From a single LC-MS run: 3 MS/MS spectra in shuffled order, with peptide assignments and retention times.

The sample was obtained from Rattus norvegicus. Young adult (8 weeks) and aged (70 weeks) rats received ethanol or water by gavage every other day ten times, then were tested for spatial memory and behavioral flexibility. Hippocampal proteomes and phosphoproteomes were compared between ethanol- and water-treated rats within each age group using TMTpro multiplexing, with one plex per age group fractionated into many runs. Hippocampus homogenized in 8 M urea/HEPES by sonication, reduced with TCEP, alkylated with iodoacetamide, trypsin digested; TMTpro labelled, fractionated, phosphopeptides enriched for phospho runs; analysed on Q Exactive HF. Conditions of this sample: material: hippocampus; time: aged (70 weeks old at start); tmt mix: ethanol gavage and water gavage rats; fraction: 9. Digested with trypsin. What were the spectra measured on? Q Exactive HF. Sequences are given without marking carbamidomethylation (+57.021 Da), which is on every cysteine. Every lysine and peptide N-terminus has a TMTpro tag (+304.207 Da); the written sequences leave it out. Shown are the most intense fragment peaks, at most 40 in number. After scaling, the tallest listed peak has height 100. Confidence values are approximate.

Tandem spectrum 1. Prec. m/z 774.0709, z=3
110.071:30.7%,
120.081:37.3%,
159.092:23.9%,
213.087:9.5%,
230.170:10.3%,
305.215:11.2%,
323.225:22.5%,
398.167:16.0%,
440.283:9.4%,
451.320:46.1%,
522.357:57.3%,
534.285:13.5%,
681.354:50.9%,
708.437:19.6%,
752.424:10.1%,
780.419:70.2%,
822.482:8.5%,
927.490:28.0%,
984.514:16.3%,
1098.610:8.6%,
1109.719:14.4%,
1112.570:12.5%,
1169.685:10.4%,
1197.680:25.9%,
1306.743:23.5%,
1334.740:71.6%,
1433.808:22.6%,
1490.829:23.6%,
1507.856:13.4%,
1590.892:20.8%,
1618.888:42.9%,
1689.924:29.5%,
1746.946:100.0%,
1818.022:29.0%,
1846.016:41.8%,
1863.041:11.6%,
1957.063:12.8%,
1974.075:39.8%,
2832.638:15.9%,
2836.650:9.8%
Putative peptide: DNFVFGQSGAGNNWAK
Estimated confidence: firm, 99%
Close rivals: -
Annotated peaks: y1 at 451.320; y2 at 522.357; y3 at 708.437; y4 at 822.482; b2 at 534.285; b3 at 681.354; b4 at 780.419; b5 at 927.490; b6 at 984.514; b7 at 1112.570; a4 at 752.424; Imm-F at 120.081; Imm-W at 159.092; intact tag at 305.215
RT (min): 74.1

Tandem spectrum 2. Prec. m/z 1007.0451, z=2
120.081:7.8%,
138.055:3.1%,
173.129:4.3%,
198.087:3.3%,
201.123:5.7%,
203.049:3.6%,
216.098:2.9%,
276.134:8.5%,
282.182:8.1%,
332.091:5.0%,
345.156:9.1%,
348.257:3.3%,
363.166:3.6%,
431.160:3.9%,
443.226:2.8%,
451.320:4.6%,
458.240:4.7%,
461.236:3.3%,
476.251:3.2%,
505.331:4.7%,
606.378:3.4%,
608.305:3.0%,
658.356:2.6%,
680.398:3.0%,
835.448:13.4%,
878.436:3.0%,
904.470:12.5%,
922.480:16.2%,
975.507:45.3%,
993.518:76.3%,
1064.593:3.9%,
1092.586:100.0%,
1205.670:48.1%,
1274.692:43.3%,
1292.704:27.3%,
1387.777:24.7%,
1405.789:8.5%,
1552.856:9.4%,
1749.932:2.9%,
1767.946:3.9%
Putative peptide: SITNDSAVLSLFQSIN
Estimated confidence: firm, 99%
Close rivals: -
Annotated peaks: y4 at 461.236; y5 at 608.305; b2 at 505.331; b3 at 606.378; b5 at 835.448; b6 at 922.480; b7 at 993.518; b8 at 1092.586; b9 at 1205.670; b10 at 1292.704; b11 at 1405.789; b12 at 1552.856; b14 at 1767.946; y4-H2O at 443.226; b6-H2O at 904.470; b7-H2O at 975.507; b10-H2O at 1274.692; b11-H2O at 1387.777; b14-H2O at 1749.932; a8 at 1064.593; int LS-CO at 173.129; int TN-H2O at 198.087; int LS at 201.123; int TN at 216.098; int FQ at 276.134; int FQS-H2O at 345.156; int FQS at 363.166; int SLFQ at 476.251; Imm-F at 120.081
RT (min): 105.5

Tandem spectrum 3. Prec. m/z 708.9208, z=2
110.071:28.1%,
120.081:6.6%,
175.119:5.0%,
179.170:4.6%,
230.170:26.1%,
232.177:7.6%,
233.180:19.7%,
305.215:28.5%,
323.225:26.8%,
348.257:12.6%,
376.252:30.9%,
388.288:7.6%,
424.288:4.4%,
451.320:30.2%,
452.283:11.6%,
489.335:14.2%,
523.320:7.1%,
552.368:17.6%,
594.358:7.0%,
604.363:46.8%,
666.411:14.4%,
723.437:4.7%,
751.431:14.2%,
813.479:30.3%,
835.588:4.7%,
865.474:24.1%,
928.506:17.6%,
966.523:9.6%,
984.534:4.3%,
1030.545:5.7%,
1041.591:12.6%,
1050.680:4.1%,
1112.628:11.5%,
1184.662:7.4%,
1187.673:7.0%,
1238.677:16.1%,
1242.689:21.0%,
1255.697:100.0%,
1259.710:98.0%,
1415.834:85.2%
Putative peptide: ALDFNTK
Estimated confidence: firm, 99%
Close rivals: -
Annotated peaks: y1 at 451.320; y2 at 552.368; y3 at 666.411; y4 at 813.479; y5 at 928.506; y6 at 1041.591; b1 at 376.252; b2 at 489.335; b3 at 604.363; b4 at 751.431; b5 at 865.474; b6 at 966.523; a1 at 348.257; a4 at 723.437; Imm-F at 120.081; intact tag at 305.215
RT (min): 58.7